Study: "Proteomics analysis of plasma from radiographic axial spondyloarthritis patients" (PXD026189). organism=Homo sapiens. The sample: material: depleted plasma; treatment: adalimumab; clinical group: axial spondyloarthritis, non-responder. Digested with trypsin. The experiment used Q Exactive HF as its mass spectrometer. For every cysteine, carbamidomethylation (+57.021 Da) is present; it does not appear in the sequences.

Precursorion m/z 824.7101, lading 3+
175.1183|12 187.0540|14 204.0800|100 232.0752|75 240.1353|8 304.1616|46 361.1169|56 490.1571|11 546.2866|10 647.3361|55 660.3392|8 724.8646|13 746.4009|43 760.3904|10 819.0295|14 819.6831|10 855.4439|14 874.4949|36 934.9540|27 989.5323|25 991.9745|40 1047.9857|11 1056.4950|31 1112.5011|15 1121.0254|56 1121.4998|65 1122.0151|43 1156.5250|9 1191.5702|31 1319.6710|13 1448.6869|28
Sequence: CAEENCFIQ(deam)KSDDKVTLEER - confident
Modifications: deamidation on Q9
Chemical formula: C101H162N28O40S2
Monoisotopic mass: 2471.0945 Da
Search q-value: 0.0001
Protein match: Complement C3 (C3, P01024)
Residues: 1513-1532
Precursor neutral mass: 2471.108 Da
Order not shown by the fragments: C6-I8, S11-D12, L17-E18
Matched peaks:
175.1183 y1
204.0800 a2
232.0752 b2
304.1616 y2
361.1169 b3
490.1571 b4
546.2866 y4
647.3361 y5
660.3392 y11++
724.8646 y12++
746.4009 y6
819.0295 p-NH3+++
874.4949 y7
934.9540 y15++
989.5323 y8
991.9745 y16++
1047.9857 y17-NH3++
1056.4950 y17++
1112.5011 y18-NH3++
1121.0254 y18++
1156.5250 y19++
1191.5702 y10
1319.6710 y11